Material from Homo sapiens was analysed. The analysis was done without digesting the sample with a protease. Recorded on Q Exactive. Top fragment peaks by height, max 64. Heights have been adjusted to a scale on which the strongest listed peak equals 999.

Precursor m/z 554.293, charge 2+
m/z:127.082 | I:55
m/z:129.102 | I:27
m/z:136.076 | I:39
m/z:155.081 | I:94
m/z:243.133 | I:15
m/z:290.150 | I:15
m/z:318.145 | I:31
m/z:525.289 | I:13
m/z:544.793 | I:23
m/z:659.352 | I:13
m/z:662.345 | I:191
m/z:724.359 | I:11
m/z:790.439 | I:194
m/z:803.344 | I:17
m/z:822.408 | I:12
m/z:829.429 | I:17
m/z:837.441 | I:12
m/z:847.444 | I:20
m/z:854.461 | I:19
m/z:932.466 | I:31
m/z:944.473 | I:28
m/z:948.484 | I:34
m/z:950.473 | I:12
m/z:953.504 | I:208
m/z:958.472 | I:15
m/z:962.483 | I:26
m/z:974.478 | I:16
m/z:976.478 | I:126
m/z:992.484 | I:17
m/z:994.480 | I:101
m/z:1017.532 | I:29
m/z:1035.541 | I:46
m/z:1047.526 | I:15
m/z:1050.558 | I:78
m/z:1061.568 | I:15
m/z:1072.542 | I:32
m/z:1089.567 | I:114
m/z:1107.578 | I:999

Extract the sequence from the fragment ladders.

Converting the precursor at m/z 554.293 (2+) to neutral mass gives 1106.571 Da.

y-ion ladder, read starting at the C-terminus, from H2O plus a proton (19.018):
y ion 662.345: +643.327 = residues not identified by this step
y ion 790.439: +128.094 = K
y ion 953.504: +163.065 = Y
y ion 1050.558: +97.054 = P
Going from the last y ion to the whole peptide (MH+): 57.02 = G

b series, N-terminal end first, starting from the mass of a proton (1.007):
b2 155.081: +154.074 = perhaps G + P (order unknown)
b3 318.145: +163.064 = Y
b ion 847.444: +529.299 = residues not identified by this step
b ion 976.478: +129.034 = E
Going from the last b ion to the whole peptide (MH+ minus water): 113.09 = L/I

Across the two ladders, b 847.444 to the complement of y 662.345: 401.20 = residues not identified by this step

Reading, N- to C-terminus: GPYK[401.20]EL (unresolved stretches are given as masses). Any L could be I.

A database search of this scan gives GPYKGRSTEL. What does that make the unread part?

Gap 401.20 -> GRST (401.202)
Peptide mass: 1106.572 Da (calculated).

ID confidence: high, 99%
Fragment ions: 136.076 [immonium Y], 155.081 [b2], 243.133 [y2-H2O], 290.150 [a3], 318.145 [b3], 662.345 [y6], 790.439 [y7], 829.429 [b8-H2O], 847.444 [b8], 948.484 [a9], 953.504 [y8], 958.472 [b9-H2O], 976.478 [b9], 1050.558 [y9], 1107.578 [p]